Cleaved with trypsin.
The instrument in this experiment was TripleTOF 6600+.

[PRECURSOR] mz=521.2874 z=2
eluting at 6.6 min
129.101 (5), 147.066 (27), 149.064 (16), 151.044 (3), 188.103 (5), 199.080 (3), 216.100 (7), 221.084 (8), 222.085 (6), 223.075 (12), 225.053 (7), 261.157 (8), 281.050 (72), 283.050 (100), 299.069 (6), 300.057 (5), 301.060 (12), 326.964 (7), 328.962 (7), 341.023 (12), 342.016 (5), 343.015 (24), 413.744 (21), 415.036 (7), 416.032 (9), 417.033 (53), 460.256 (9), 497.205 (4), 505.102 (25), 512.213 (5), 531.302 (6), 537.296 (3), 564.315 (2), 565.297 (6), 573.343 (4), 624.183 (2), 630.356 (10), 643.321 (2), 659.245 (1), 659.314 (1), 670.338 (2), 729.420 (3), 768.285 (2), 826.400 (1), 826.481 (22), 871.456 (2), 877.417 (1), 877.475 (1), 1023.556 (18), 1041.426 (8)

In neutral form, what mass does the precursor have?
1040.560 Da = 2 × (m/z − 1.00728).

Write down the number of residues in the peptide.
Residue count: 10.

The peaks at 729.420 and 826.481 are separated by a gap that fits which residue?
The observed gap, 97.061, agrees with the residue mass of proline (P), 97.053.

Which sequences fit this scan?
QSPVGIQQGK
Posterior probability: 0.99

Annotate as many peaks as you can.
ion	m/z
y1-H2O+	129.101
a2+	188.103
b2+	216.100
y8++	413.744
y4+	460.256
b6-H2O+	564.315
b6-NH3+	565.297
y5+	573.343
y6+	630.356
y7+	729.420
y8+	826.481

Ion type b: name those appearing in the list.
b2.

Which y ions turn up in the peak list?
y4, y5, y6, y7 and y8.

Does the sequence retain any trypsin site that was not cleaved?
Missed cleavages: none.

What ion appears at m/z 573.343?
The annotation at m/z 573.343 is y5+, which stands for the last 5 residues (IQQGK), charge 1+.